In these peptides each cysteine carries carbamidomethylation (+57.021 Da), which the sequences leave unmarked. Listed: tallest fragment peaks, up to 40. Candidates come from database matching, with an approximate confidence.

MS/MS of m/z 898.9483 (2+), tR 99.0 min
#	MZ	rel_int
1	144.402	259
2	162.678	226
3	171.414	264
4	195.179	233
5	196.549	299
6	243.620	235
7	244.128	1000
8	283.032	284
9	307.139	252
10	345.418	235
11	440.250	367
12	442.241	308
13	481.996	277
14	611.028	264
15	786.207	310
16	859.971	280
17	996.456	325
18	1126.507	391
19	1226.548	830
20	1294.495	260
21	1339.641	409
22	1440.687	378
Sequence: SGVLTLTESNFDESVAK
How sure: fairly high
Mods: none | Formula: C77H125N19O30 | Intensity explained: 43% | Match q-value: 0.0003 | Source protein: protein disulfide-isomerase (TXNDC5, A0A671VRA8) | Protein positions: 324-340 | Taxon: Sparus aurata
What each peak is:
- b3+, 244.128
- b5-H2O+, 440.250
- y9+, 996.456
- y11+, 1226.548
- y12+, 1339.641
- y13+, 1440.687

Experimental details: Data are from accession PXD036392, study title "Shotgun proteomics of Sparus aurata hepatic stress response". The sample analysed here came from Sparus aurata. Sample conditions: material: liver; trial: hypoxia; time: 48 h. Protease for the digest: trypsin. Measurements were performed with Q Exactive as the instrument.